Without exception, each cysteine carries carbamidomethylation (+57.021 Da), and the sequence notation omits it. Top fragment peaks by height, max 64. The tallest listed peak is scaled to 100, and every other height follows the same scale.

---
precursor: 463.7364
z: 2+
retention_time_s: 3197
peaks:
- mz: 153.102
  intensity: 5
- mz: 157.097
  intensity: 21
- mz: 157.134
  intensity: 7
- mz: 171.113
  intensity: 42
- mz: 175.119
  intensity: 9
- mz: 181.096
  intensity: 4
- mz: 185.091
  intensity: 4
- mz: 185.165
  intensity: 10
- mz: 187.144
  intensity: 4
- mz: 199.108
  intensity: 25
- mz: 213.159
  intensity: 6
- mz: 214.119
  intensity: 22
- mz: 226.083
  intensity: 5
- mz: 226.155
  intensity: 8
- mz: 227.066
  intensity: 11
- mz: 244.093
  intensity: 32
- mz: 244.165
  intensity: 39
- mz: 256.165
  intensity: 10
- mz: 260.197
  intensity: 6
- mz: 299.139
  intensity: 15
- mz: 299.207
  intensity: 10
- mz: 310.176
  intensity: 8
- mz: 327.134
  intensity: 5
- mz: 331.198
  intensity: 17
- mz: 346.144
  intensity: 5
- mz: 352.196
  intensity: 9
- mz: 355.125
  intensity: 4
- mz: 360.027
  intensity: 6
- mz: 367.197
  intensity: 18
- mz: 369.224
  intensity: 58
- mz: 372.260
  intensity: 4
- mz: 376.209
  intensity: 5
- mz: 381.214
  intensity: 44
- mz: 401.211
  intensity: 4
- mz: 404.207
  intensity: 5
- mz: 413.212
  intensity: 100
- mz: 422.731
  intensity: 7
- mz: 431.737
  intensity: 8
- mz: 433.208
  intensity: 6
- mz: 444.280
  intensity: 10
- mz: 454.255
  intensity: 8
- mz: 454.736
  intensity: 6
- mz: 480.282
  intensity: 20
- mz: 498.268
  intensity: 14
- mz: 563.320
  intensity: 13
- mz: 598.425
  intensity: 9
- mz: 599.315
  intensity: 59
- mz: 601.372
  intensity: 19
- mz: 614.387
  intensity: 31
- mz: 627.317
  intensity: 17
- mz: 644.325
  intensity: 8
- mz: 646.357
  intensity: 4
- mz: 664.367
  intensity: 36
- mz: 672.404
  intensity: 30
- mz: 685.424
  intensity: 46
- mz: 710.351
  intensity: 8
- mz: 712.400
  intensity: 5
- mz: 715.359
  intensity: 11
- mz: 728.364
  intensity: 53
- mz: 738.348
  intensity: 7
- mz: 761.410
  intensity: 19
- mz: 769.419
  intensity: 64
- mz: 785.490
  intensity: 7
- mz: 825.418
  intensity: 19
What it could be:
  TPTM[+15.9949]LGYK (high, 99%)
Mods: oxidation on M4; Elemental formula: C41H67N9O13S; Calculated mass: 925.4579 Da; Error: +0.4 ppm; Explained intensity: 38%; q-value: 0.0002; Cleavage: one end was not made by the enzyme
Peak labels: {"171.113": "a2", "181.096": "b2-18", "199.108": "b2", "310.176": "y2", "346.144": "internal PTM[+15.9949]", "367.197": "y3", "381.214": "y7-64(2+)", "404.207": "y7-18(2+)", "413.212": "y7(2+)", "431.737": "p-64(2+)", "480.282": "y4", "563.320": "y5-64", "627.317": "y5", "664.367": "y6-64", "710.351": "y6-18", "728.364": "y6", "825.418": "y7"}

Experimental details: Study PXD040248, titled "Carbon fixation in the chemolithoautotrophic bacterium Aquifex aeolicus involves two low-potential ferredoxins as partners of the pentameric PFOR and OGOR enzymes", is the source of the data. The sample originates from Aquifex aeolicus. Conditions of this sample: strain: VF5; material: cells; medium: SME mineral medium with thiosulfate under H2/CO2; time: late exponential phase; extract: total protein extract (5% SDS), S-Trap digestion. For digestion, trypsin was used. Instrument and fragmentation method: Q Exactive, HCD.